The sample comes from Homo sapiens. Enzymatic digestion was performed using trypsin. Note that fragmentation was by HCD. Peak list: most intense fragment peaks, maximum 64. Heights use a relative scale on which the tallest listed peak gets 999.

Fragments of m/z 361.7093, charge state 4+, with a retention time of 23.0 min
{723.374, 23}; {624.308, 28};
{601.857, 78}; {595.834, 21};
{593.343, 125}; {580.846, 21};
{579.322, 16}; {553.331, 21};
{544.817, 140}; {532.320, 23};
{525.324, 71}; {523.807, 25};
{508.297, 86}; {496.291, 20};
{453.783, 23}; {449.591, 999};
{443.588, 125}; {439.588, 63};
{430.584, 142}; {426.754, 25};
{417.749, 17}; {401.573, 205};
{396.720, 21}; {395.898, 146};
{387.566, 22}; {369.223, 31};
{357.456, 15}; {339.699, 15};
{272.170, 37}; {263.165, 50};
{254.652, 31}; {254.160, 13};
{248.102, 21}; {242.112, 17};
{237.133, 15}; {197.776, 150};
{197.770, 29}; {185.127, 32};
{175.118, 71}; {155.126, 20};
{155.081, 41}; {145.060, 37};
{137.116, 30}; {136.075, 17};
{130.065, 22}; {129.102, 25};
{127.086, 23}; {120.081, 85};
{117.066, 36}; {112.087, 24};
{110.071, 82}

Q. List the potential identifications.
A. PGSPPREVVPRPR (0.99)

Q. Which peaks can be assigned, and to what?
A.
y1: 175.118
y2: 272.170
y4: 525.324
y4^2: 263.165
y7^2: 426.754
y9^2: 553.331
y9^3: 369.223
y10^2: 601.857
y10^3: 401.573
y11^3: 430.584
y12^3: 449.591
b2: 155.081
b3: 242.112
y2-H2O: 254.160
y4-NH3: 508.297
y4-NH3^2: 254.652
y7-H2O^2: 417.749
y8-NH3^2: 496.291
y9-NH3^2: 544.817
y10-NH3^2: 593.343
a2: 127.086
GS-CO internal: 117.066
GS internal: 145.060
PPREV internal: 579.322
imm R-NH3: 112.087

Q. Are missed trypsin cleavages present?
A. Cleavage was missed after R6, for a total of 1.

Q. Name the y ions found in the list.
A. y1, y2, y4, y7, y9, y10, y11 and y12.

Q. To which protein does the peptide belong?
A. Fibronectin (FN1, P02751), residues 2031 to 2043.